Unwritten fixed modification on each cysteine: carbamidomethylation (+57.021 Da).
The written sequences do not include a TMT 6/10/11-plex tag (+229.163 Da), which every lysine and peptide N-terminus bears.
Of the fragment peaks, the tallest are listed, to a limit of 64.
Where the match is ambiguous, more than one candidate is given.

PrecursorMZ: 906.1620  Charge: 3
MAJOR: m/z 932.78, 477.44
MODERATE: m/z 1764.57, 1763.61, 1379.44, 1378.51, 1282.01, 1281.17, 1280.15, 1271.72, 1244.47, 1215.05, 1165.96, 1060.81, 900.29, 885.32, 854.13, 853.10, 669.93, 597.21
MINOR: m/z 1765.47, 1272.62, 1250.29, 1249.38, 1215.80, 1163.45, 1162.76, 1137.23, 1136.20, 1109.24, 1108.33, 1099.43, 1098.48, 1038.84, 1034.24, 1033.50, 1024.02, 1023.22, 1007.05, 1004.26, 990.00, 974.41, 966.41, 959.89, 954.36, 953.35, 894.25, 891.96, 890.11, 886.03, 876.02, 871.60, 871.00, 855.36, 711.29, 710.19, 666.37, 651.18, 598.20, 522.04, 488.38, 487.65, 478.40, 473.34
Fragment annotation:
477.44,y_8^2
522.04,b_2
597.21,y_5
598.20,y_5 13C
651.18,b_3
669.93,y_13^2
710.19,y_6 or a_4
853.10,b_5
854.13,b_5 13C
876.02,y_17^2
900.29,prec-H2O^3
932.78,y_18^2
953.35,y_8
966.41,b_6
990.00,y_19^2
1004.26,b_17^2
1023.22,b_7
1024.02,b_7 13C
1033.50,y_20^2
1060.81,b_18^2
1098.48,y_21^2
1109.24,b_19^2
1162.76,y_22^2
1165.96,b_20^2
1215.05,b_21^2
1249.38,b_9
1271.72,b_22^2
1378.51,b_10
1379.44,b_10 13C
1763.61,b_15
Top candidate: YEESDLGLLEGGVGDSRLPLVLR (firm, 99%)
Formula: C117[13C]4H199N30[15N]O39 | Precursor error: -0.2 ppm | Bond coverage: 16 of 22 | Protein match: Actin-histidine N-methyltransferase (Setd3, Q91WC0) | Location: 502-524 | Precursor neutral mass: 2715.464 Da | Residues whose order the peaks leave open: G11-D15, S16-R17

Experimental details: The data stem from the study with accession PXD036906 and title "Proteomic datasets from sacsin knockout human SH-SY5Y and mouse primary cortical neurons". Sample from Mus musculus. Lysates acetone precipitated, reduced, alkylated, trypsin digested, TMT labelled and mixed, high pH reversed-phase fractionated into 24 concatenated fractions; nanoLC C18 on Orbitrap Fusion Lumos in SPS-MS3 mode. Proteins were proteolysed with trypsin. Ion dissociation was performed by CID. Fragment tolerance: 0.5 m/z.